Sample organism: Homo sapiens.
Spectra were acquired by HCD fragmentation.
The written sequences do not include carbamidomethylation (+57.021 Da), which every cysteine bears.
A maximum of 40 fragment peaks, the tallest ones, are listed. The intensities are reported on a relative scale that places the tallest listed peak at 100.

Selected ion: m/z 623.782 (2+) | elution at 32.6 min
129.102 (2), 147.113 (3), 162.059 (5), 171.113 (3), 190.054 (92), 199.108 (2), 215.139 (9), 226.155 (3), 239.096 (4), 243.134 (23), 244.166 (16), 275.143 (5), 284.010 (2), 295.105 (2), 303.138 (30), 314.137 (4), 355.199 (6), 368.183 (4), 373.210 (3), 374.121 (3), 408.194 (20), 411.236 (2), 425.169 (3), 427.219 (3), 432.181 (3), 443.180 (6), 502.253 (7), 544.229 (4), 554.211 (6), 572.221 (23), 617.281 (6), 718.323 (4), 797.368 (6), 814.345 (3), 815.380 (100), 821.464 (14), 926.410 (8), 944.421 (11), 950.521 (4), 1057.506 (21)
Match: (+42.01)-M(+15.99)LEPTDEEPK
Match probability: 99%
Matched intensity: 90%; Precursor neutral mass: 1245.549 Da; Residues the ladder does not order: none
Identified fragments:
ion	m/z
y1	147.113
y2	244.166
y3	373.210
y4	502.253
y5	617.281
y6	718.323
y7	815.380
y7(2+)	408.194
y8	944.421
y9	1057.506
b1	190.054
b2	303.138
b3	432.181
y1-H2O	129.102
y2-H2O	226.155
y3-H2O	355.199
y7-H2O	797.368
y8-H2O	926.410
b3-CH4SO	368.183
a1	162.059
a2	275.143
PT-CO internal	171.113
PT internal	199.108
LE-CO internal	215.139
LE internal	243.134
PTD internal	314.137
DEE internal	374.121
EPTD internal	443.180
PTDEE internal	572.221